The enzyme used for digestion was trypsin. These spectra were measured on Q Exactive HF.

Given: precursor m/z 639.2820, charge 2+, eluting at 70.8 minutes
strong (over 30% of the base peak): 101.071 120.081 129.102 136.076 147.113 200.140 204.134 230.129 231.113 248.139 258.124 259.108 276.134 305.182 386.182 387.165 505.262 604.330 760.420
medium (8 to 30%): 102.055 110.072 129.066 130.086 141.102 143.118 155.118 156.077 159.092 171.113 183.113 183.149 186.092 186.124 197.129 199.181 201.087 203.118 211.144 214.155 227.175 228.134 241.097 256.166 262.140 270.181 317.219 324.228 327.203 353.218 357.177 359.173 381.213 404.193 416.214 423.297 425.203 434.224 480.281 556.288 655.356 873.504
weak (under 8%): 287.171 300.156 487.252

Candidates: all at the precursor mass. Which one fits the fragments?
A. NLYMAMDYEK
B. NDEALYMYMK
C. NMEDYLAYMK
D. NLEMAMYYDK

Chosen: D (NLEMAMYYDK).

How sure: 0.98
Interpreted peaks: immonium E = 102.055; y1-H2O = 129.102; y1-NH3 = 130.086; immonium Y = 136.076; y1 = 147.113; a2 = 200.140; b2 = 228.134; y2 = 262.140; b3 = 357.177; y6-NH3++ = 387.165; y3 = 425.203
Probably mixed in: QFQIGVVAETGK (2+, m/z 638.85): y2 = 204.134; b2 = 276.134; y3 = 305.182; b3 = 404.193; y4 = 434.224; y5 = 505.262; y6 = 604.330; y8 = 760.420; y9 = 873.504